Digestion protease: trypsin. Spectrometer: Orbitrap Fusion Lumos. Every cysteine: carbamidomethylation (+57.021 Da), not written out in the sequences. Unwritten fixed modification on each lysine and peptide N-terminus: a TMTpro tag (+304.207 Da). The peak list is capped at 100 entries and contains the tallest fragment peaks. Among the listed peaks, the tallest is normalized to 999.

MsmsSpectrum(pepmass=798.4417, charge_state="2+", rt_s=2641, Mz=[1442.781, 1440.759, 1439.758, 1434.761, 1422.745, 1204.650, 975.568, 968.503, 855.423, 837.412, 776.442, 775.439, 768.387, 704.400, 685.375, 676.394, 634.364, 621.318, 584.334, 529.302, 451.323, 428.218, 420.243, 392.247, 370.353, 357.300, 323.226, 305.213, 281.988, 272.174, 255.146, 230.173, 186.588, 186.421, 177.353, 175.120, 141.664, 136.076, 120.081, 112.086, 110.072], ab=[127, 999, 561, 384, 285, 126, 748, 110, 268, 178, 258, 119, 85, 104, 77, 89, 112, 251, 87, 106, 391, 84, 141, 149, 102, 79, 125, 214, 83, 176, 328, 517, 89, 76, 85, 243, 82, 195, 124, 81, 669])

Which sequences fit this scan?
SNDFSIVGSLPR
Probability correct: 99%

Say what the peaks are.
* 112.086 = Imm-R-NH3
* 120.081 = Imm-F
* 175.120 = y1
* 255.146 = y2-NH3
* 272.174 = y2
* 305.213 = cleaved tag
* 392.247 = b1
* 529.302 = y5
* 621.318 = b3
* 768.387 = b4
* 837.412 = b5-H2O
* 855.423 = b5
* 968.503 = b6
* 975.568 = y9
* 1204.650 = y11

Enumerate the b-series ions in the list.
b1, b3, b4, b5 and b6.

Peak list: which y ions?
y1, y2, y5, y9 and y11.

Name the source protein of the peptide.
Glycine receptor subunit beta (Glrb, P48168), residues 417 to 428.

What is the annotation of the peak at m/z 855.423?
At m/z 855.423: b5, corresponding to the first 5 residues (SNDFS), charge 1+.